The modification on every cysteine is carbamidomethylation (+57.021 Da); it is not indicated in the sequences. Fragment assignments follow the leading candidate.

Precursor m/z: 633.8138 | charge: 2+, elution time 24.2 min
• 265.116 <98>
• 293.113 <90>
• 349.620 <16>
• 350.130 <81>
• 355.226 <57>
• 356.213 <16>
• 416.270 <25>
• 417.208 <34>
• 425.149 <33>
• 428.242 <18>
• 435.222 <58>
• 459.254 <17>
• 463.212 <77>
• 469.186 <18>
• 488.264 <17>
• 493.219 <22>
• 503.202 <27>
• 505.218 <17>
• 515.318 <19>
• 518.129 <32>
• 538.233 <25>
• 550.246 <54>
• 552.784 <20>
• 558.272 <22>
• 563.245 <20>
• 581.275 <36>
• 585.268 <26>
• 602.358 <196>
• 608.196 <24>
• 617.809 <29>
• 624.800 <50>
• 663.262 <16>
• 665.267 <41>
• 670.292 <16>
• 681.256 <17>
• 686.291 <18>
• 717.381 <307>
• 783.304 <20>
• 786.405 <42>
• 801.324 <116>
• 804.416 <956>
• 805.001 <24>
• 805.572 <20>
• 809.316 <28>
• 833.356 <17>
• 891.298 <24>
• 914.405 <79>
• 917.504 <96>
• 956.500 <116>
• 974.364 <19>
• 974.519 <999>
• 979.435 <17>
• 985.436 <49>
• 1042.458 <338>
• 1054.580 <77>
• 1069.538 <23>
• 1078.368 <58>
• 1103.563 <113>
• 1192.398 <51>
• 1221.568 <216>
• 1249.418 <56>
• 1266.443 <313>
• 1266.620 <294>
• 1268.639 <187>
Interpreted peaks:
y4: 515.318
y5 +S: 602.358
y6 +D: 717.381
y7 +S: 804.416
y8 +L: 917.504
y8++: 459.254
y9 +G: 974.519
y10 +E: 1103.563
b2 +YE: 293.113
b3 +G: 350.130
b4 +L: 463.212
b5 +S: 550.246
b6 +D: 665.267
b9 +SVQ: 979.435
y7-H2O: 786.405
y9-H2O: 956.500
b8-H2O: 833.356
a2: 265.116
a4: 435.222
p-H2O++: 624.800
p: 1266.620
Likeliest peptide: YEGLSDSVQLR (near certain)
PTMs: none; Formula: C54H87N15O20; Precursor mass error: -9.6 ppm; Share of listed intensity explained: 62%; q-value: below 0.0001; From protein: CDP-diacylglycerol--glycerol-3-phosphate 3-phosphatidyltransferase (PDIGIT_LOCUS6327, A0A9W4XIK7); Protein positions: 408-418; Taxon: Periconia digitata; Neutral mass: 1265.613 Da

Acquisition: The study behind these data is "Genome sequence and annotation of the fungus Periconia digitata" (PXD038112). This sample is of Periconia digitata origin. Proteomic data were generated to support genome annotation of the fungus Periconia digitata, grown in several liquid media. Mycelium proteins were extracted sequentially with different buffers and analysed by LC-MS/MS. Sample details: strain: Y3 (CNCM I-4278); material: mycelium. Enzymatic digestion was performed using trypsin. The data come from timsTOF Pro.